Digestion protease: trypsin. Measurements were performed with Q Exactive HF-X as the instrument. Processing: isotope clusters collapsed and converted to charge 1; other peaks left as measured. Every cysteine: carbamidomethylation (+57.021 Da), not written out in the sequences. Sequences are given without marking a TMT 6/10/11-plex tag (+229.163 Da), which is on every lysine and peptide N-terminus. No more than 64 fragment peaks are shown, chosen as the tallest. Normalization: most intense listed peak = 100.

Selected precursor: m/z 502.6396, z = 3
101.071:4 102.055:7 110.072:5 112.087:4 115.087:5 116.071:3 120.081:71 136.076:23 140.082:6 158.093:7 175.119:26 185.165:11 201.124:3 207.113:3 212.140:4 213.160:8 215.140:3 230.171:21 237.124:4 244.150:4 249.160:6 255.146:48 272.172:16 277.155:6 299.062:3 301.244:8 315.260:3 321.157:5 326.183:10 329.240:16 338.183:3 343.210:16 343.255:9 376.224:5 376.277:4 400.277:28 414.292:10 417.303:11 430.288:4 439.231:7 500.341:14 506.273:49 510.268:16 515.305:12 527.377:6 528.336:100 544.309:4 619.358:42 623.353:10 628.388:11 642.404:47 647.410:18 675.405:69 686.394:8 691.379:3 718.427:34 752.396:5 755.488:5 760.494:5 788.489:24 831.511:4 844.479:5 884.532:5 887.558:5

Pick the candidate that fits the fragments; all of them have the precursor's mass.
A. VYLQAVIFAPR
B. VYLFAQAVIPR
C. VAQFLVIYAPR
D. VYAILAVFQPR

C, VAQFLVIYAPR.

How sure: high, 99%
Identified fragments: y1 (175.12) | y2 (272.17) | y3 (343.21) | y4 (506.27) | y5 (619.36) | y6 (718.43) | y7 (831.51) | b1 (329.24) | b2 (400.28) | b3 (528.34) | b4 (675.41) | b5 (788.49) | b6 (887.56) | y1-17 (158.09) | y2-17 (255.15) | y3-17 (326.18) | a1 (301.24) | a3 (500.34) | a4 (647.41) | a5 (760.49) | int(LV-28) (185.17) | int(LV) (213.16) | int(IY-28) (249.16) | int(IY) (277.16) | int(VIY) (376.22) | immonium Q (101.07) | immonium R-17 (112.09) | immonium F (120.08) | immonium Y (136.08) | cleaved tag (230.17)